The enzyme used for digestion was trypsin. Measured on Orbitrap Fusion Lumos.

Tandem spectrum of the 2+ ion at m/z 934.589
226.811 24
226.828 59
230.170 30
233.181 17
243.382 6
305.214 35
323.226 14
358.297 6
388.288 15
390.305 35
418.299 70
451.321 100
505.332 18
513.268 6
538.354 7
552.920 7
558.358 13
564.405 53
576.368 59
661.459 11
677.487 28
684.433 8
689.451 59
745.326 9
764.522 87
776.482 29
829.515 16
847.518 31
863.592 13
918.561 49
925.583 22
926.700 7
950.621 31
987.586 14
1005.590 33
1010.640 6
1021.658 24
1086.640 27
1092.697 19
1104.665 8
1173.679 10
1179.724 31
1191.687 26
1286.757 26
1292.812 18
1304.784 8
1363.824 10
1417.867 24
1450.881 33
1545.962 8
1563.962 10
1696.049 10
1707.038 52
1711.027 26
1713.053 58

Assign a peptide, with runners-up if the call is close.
{"(+304.21)-ISAISAASVSLLK(+304.21)": "confident"}

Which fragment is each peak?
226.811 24 ?
226.828 59 ?
230.170 30 ?
233.181 17 ?
243.382 6 ?
305.214 35 tag ion
323.226 14 ?
358.297 6 ?
388.288 15 ?
390.305 35 a1
418.299 70 b1
451.321 100 y1
505.332 18 b2
513.268 6 ?
538.354 7 ?
552.920 7 ?
558.358 13 b3-18
564.405 53 y2
576.368 59 b3
661.459 11 a4
677.487 28 y3
684.433 8 ?
689.451 59 b4
745.326 9 ?
764.522 87 y4
776.482 29 b5
829.515 16 b6-18
847.518 31 b6
863.592 13 y5
918.561 49 b7
925.583 22 parent-18^2
926.700 7 ?
950.621 31 y6
987.586 14 b8-18
1005.590 33 b8
1010.640 6 ?
1021.658 24 y7
1086.640 27 b9-18
1092.697 19 y8
1104.665 8 b9
1173.679 10 b10-18
1179.724 31 y9
1191.687 26 b10
1286.757 26 b11-18
1292.812 18 y10
1304.784 8 b11
1363.824 10 ?
1417.867 24 b12
1450.881 33 y12
1545.962 8 ?
1563.962 10 ?
1696.049 10 ?
1707.038 52 ?
1711.027 26 ?
1713.053 58 ?

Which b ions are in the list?
b1, b2, b3, b4, b5, b6, b7, b8, b9, b10, b11 and b12.

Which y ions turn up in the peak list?
y1, y2, y3, y4, y5, y6, y7, y8, y9, y10 and y12.

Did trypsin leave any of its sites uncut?
None present.

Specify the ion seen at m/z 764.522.
You are looking at y4 at m/z 764.522, which corresponds to the last 4 residues (SLLK), charge 1+.